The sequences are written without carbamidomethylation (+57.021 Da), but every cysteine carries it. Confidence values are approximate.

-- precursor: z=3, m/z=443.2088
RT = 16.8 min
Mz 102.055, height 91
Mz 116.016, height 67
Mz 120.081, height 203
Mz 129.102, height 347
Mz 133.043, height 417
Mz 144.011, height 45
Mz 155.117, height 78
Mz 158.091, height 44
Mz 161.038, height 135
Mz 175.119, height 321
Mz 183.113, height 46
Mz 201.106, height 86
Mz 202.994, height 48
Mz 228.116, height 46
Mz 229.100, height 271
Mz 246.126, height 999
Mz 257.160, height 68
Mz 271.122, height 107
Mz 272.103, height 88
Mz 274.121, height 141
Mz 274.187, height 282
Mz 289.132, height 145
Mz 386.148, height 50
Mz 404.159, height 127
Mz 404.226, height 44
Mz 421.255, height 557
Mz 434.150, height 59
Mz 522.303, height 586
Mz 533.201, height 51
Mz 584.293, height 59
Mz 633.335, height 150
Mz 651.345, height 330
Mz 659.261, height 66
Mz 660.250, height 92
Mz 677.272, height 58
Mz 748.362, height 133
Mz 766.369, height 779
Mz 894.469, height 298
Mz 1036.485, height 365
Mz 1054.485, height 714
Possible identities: {"CICKDETFVR": 0.99}
Modified residues: only the fixed ones; Chemical formula: C55H90N16O18S2; Calculated mass: 1326.6060 Da; Protein: CFEM domain-containing protein (SMACR_08574, A0A8S8ZQJ8); Location: 49-58; Species: Sordaria macrospora; Neutral mass: 1326.605 Da
What each peak is: {"immonium E": 102.055, "immonium F": 120.081, "a1": 133.043, "y1-17": 158.091, "y1": 175.119, "a2": 246.126, "y2-17": 257.160, "b2": 274.121, "y2": 274.187, "internal-CK": 289.132, "internal-CKD": 404.159, "y3-17": 404.226, "y3": 421.255, "b3": 434.150, "y4": 522.303, "internal-CKDE": 533.201, "y9^2": 584.293, "y5-18": 633.335, "y5": 651.345, "b5-18": 659.261, "b5-17": 660.250, "b5": 677.272, "y6-18": 748.362, "y6": 766.369, "y7": 894.469, "y8-18": 1036.485}

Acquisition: This one is from Sordaria macrospora. Peptides were produced with trypsin as the protease.